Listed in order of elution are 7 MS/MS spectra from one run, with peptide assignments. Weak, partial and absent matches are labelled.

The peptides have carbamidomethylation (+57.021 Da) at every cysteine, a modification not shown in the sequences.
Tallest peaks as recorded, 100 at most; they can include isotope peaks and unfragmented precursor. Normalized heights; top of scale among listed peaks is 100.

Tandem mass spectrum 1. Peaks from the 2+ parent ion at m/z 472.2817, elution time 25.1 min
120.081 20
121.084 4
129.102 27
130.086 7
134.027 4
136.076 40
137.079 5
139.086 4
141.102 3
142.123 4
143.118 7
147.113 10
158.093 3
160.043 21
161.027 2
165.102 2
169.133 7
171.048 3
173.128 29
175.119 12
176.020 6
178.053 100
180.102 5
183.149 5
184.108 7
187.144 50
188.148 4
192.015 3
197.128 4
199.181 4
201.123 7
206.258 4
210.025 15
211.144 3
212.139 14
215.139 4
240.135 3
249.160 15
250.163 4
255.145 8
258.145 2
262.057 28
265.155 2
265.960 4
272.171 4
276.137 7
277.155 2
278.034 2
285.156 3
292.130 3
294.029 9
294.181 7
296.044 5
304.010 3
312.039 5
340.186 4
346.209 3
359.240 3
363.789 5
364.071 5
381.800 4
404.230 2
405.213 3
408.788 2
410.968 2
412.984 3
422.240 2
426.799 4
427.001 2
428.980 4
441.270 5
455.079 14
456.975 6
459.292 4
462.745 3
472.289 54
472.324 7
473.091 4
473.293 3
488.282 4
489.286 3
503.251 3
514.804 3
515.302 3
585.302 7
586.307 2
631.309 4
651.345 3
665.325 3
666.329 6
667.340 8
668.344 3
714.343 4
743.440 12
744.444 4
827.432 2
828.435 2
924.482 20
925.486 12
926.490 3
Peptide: SLGNILQAK
Chance of being right: 0.90
Matched intensity: 13%
Identified fragments: y1 147.113 | y3 346.209 | y4 459.292 | y7 743.440 | b2 201.123 | b3 258.145 | y1-H2O 129.102 | y1-NH3 130.086 | b3-H2O 240.135 | a2 173.128 | y7 M+1 744.444

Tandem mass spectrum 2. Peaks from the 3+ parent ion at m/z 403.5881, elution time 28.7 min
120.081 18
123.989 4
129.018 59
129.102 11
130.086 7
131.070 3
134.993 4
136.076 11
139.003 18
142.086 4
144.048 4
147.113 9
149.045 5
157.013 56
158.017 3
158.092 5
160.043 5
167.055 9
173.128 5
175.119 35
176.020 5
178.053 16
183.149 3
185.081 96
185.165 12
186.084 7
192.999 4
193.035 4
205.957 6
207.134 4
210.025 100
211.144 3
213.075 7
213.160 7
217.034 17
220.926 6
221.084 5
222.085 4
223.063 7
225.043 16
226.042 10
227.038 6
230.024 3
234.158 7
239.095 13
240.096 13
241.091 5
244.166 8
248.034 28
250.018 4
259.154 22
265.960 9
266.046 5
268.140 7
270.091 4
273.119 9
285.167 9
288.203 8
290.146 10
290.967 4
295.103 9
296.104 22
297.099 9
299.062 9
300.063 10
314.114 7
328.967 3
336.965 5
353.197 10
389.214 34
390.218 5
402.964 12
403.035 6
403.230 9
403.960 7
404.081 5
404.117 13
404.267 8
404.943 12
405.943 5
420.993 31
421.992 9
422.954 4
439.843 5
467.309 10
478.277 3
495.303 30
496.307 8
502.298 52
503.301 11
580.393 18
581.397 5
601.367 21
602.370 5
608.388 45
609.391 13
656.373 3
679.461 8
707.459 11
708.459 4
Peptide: QRPLLVLVDR
Chance of being right: 0.99
Matched intensity: 28%; Termini: one end was not made by the enzyme
Identified fragments: y1 175.119 | y2 290.146 | y3 389.214 | y4 502.298 | y5 601.367 | b2 285.167 | b4 495.303 | b5 608.388 | b6 707.459 | y1-NH3 158.092 | y2-NH3 273.119 | b2-NH3 268.140 | b4-NH3 478.277 | a4 467.309 | a5 580.393 | a6 679.461 | y3 M+1 390.218 | b4 M+1 496.307 | y4 M+1 503.301 | a5 M+1 581.397 | y5 M+1 602.370 | b5 M+1 609.391 | b6 M+1 708.459

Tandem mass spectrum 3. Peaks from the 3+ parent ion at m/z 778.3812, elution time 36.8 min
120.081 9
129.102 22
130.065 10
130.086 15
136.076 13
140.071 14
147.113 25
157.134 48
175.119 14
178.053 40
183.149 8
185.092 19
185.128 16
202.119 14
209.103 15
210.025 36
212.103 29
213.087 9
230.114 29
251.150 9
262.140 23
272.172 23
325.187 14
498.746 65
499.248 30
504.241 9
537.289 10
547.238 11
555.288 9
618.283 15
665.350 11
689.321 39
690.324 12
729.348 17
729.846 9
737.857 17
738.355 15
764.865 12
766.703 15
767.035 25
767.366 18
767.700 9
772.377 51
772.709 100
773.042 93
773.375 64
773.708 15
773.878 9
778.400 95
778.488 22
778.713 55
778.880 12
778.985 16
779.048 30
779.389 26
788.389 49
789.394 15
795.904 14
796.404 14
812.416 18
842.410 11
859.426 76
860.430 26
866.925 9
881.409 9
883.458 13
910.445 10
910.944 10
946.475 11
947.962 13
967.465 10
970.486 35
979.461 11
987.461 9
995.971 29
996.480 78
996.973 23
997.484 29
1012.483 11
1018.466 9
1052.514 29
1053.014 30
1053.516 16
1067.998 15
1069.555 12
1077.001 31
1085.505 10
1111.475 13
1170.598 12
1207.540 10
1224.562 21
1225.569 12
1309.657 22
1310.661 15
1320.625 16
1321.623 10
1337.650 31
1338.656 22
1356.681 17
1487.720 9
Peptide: no peptide assigned

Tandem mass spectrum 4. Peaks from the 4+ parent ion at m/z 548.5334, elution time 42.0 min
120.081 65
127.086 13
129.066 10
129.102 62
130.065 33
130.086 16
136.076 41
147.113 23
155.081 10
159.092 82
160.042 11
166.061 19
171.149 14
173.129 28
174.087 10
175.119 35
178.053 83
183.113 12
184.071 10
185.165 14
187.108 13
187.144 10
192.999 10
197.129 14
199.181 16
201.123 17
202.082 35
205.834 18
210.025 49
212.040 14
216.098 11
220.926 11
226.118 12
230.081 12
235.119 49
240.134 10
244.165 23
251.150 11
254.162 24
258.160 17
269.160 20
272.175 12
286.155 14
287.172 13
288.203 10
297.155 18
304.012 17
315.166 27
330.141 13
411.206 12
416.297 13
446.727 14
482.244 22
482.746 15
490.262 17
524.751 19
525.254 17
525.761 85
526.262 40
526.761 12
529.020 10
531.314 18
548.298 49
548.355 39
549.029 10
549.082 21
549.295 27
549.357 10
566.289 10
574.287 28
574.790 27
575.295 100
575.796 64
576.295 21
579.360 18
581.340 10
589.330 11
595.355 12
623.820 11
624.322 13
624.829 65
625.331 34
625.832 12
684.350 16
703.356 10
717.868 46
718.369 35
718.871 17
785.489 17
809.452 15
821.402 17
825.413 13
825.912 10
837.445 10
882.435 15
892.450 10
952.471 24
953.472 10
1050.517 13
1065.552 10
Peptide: PHLTISHGPWIDEEYKIR
Chance of being right: 0.90
Matched intensity: 14%; Termini: one end was not made by the enzyme
Identified fragments: y1 175.119 | y2 288.203 | y3 416.297 | y4 579.360 | y6 837.445 | y7 952.471 | y8 1065.552 | y11(2+) 703.356 | b2 235.119 | Imm-Y 136.076 | Imm-W 159.092 | y7 M+1 953.472

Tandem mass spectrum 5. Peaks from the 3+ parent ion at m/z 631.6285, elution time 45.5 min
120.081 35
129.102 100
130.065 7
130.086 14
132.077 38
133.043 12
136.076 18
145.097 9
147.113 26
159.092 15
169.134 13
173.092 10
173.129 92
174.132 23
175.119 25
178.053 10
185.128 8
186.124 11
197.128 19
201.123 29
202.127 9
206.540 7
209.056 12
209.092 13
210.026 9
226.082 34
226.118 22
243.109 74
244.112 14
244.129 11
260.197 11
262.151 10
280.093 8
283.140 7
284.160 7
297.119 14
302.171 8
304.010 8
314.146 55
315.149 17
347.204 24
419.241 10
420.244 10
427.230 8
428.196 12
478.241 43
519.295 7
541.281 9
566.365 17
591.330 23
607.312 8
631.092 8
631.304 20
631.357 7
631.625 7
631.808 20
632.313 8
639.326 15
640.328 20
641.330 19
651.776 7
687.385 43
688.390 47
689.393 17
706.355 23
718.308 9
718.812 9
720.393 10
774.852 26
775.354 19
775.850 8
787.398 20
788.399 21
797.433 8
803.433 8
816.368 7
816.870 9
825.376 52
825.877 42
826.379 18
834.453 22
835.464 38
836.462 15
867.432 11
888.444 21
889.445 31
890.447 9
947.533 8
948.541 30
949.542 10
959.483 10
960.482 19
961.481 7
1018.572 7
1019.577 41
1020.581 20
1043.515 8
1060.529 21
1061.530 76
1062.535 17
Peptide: DKTLQESSFEDIMATR with a sodium ion in place of a proton (+21.982 Da) (unlocalised)
Chance of being right: 0.90
Identified fragments: y1 175.119 | y3 347.204 | y4 478.241 | y5 591.330 | y6 706.355 | y12(2+) 718.308 | y13(2+) 774.852 | y14(2+) 825.376 | b2 244.129 | b3(2+) 173.092 | b11(2+) 651.776 | y14-H2O(2+) 816.368 | y14-NH3(2+) 816.870 | b2-H2O 226.118 | precursor(3+) 631.625 | Imm-F 120.081 | y12(2+) M+1 718.812 | y13(2+) M+1 775.354 | y13(2+) M+2 775.850 | y14(2+) M+1 825.877 | y14(2+) M+2 826.379

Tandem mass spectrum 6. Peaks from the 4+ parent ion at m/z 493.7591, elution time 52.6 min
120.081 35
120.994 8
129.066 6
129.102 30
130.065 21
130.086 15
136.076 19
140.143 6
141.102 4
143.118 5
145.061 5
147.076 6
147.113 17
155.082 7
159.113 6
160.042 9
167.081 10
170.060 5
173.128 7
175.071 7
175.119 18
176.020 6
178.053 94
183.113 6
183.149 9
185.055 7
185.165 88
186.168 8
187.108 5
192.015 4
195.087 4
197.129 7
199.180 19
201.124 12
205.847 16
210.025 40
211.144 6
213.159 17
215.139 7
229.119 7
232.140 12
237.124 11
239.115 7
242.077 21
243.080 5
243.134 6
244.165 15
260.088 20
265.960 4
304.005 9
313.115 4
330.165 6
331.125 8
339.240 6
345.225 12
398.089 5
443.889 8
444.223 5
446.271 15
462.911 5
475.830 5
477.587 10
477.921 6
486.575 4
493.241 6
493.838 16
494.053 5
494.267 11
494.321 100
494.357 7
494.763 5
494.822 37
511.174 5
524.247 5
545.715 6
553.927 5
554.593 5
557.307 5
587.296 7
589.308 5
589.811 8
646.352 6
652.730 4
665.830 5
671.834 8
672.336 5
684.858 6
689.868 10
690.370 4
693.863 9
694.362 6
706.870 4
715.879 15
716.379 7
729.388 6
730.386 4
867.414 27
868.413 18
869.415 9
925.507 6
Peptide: VLDSGAPIKIPVGPETLGR plus an iron(III) ion in place of three protons (+52.911 Da), site not determined
Chance of being right: 0.40
Identified fragments: y1 175.119 | y2 232.140 | y3 345.225 | y4 446.271 | y7 729.388 | y9 925.507 | b2 213.159 | y5-H2O 557.307 | a2 185.165 | a2 M+1 186.168 | y7 M+1 730.386

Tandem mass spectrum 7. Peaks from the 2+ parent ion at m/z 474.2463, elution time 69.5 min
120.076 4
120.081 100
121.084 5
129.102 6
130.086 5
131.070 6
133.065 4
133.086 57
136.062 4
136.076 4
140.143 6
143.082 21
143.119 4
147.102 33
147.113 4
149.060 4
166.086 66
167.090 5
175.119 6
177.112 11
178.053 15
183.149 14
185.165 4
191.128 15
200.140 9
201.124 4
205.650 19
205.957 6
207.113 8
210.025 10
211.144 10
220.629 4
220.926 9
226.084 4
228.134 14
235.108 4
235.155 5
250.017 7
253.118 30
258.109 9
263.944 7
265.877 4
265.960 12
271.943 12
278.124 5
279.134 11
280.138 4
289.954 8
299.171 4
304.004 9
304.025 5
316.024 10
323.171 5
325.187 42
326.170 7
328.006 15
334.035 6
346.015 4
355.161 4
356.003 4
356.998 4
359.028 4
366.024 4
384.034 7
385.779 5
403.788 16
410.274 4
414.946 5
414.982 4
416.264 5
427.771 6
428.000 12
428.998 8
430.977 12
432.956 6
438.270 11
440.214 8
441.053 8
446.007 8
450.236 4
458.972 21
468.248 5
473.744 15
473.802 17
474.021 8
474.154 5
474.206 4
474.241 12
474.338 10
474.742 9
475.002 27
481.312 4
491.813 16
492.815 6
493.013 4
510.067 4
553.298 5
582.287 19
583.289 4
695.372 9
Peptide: AADPLNLSF
Chance of being right: 0.99
Matched intensity: 33%; Termini: one end was not made by the enzyme
Identified fragments: y1 166.086 | y2 253.118 | b2 143.082 | b3 258.109 | b4 355.161 | b5 468.248 | b6 582.287 | b7 695.372 | y2-H2O 235.108 | b5-H2O 450.236 | internal-PLN 325.187 | internal-DPL 326.170 | internal-PLNL 438.270 | internal-DPLN 440.214 | Imm-F 120.081 | Imm-F M+1 121.084 | y1 M+1 167.090 | b6 M+1 583.289

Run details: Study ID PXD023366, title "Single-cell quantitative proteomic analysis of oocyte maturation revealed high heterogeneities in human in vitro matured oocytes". Species: Homo sapiens. Single oocytes lysed in RapiGest, reduced with DTT, alkylated with iodoacetamide, digested with trypsin, desalted on StageTips; label-free LC-MS/MS on a Q Exactive HF. Sample conditions: material: oocyte (single cell); time: germinal vesicle stage; treatment: none (immature). The enzyme used for digestion was trypsin. Instrument = Q Exactive HF; fragmentation = HCD.